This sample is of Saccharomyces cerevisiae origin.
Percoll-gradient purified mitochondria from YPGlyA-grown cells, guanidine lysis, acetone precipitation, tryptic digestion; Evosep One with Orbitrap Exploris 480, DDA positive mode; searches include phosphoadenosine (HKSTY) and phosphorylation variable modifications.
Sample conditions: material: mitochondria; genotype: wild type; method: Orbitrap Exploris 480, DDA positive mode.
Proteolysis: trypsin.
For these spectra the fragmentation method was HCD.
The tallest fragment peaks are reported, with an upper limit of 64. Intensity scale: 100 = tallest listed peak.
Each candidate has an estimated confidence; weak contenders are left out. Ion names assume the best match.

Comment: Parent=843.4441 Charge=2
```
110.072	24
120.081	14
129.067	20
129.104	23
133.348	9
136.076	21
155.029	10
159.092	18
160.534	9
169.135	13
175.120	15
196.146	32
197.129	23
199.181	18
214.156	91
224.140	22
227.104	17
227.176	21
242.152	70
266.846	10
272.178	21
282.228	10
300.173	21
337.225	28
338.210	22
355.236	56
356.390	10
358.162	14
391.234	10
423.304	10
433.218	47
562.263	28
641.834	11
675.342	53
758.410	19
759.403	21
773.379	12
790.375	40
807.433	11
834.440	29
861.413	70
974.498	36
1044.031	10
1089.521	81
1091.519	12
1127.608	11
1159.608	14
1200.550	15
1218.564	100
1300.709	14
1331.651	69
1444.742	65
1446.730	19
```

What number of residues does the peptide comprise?
Residues: 15.

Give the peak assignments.
| m/z | ion |
|---|---|
| 175.12 | y1 |
| 199.18 | internal-IL-CO |
| 214.16 | a2 |
| 224.14 | b2-H2O |
| 227.18 | internal-IL |
| 242.15 | b2 |
| 337.23 | b3-H2O |
| 338.21 | b3-NH3 |
| 355.24 | b3 |
| 358.16 | internal-LED |
| 433.22 | y4 |
| 562.26 | y5 |
| 675.34 | y6 |
| 790.38 | y7 |
| 834.44 | p-H2O²⁺ |
| 861.41 | y8 |
| 974.50 | y9 |
| 1089.52 | y10 |
| 1200.55 | y11-H2O |
| 1218.56 | y11 |
| 1331.65 | y12 |
| 1444.74 | y13 |

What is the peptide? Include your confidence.
QILLEDLADIEGNSR
Confidence in the match: high

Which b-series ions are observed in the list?
b2 and b3.

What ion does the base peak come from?
The ion y11 gives the peak at m/z 1218.564; it corresponds to the last 11 residues (EDLADIEGNSR), charge 1+.